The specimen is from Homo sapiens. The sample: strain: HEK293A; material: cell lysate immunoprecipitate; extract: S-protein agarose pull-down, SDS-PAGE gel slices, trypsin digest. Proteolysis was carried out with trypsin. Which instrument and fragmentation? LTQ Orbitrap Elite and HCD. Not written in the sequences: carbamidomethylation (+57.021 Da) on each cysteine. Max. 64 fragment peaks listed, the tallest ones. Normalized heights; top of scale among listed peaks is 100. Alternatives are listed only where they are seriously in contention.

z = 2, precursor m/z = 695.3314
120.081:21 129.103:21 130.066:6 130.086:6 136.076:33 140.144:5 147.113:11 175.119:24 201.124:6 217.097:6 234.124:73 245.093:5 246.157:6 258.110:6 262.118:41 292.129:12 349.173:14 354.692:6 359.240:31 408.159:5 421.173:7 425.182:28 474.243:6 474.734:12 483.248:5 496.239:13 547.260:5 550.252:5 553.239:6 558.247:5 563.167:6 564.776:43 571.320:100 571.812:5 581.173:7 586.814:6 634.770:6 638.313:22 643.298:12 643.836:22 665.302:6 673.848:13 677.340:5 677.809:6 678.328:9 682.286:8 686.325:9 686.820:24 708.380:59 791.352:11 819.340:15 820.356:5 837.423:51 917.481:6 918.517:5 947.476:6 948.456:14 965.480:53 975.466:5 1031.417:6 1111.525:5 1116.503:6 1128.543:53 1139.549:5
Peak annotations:
* 175.119 = y1+
* 246.157 = y2+
* 359.240 = y3+
* 571.320 = y5+
* 708.380 = y6+
* 354.692 = y6++
* 837.423 = y7+
* 965.480 = y8+
* 483.248 = y8++
* 1128.543 = y9+
* 564.776 = y9++
* 638.313 = y10++
* 262.118 = b2+
* 425.182 = b3+
* 553.239 = b4+
* 682.286 = b5+
* 819.340 = b6+
* 1031.417 = b8+
* 947.476 = y8-H2O+
* 948.456 = y8-NH3+
* 474.243 = y8-H2O++
* 474.734 = y8-NH3++
* 1111.525 = y9-NH3+
* 245.093 = b2-NH3+
* 408.159 = b3-NH3+
* 234.124 = a2+
* 791.352 = a6+
* 686.325 = prec-H2O++
* 686.820 = prec-NH3++
* 258.110 = internal QE
* 292.129 = internal YQ
* 421.173 = internal YQE
* 120.081 = Imm-F
* 136.076 = Imm-Y
Possible identities:
- NFYQEHPDLAR | 0.99
Modified residues: none
Chemical formula: C62H88N18O19
Theoretical neutral mass: 1388.6473 Da
Bond coverage: 9 of 10
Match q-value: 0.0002
Residues whose order the peaks leave open: P7-D8